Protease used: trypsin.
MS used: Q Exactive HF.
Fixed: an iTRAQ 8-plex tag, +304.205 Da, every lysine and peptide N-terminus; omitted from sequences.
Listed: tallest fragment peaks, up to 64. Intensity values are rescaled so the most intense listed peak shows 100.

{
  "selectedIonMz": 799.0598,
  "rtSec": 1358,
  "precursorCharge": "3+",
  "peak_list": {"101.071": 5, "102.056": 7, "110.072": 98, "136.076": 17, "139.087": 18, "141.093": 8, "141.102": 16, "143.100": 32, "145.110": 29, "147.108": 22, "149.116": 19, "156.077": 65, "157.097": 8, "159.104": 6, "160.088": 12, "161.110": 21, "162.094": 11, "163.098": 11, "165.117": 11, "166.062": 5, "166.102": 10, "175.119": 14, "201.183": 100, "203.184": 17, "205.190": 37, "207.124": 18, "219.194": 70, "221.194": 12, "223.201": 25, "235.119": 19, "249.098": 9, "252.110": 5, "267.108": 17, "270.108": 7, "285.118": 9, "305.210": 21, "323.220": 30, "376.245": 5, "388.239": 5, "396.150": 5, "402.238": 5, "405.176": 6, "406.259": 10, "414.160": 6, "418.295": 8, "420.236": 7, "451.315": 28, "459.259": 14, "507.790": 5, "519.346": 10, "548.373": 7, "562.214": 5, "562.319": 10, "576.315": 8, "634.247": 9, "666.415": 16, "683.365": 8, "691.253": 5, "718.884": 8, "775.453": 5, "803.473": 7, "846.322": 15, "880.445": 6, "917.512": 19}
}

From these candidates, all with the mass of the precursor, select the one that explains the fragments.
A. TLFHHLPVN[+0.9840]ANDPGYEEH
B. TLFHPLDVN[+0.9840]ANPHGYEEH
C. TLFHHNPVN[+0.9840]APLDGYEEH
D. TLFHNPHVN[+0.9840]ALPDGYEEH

Selected: D, TLFHNPHVN[+0.9840]ALPDGYEEH. The b and y ions that match come to 10 for A, 9 for B, 12 for C and 16 for D.

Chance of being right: 95%
Assigned peaks:
ion	m/z
y1 +H	156.08
y2 +E	285.12
y3 +E	414.16
y5 +GY	634.25
y7 +PD	846.32
b1 +T	406.26
b2 +L	519.35
b3 +F	666.42
b4 +H	803.47
b4(2+)	402.24
b5 +N	917.51
b5(2+)	459.26
b6(2+) +P	507.79
b7(2+) +H	576.32
b9(2+) +VN[+0.9840]	683.37
b10(2+) +A	718.88
y2-H2O	267.11
y3-H2O	396.15
internal PDG	270.11
internal PDGYE	562.21
internal PDGYEE	691.25
E immonium	102.06
H immonium	110.07
Y immonium	136.08
whole tag	305.21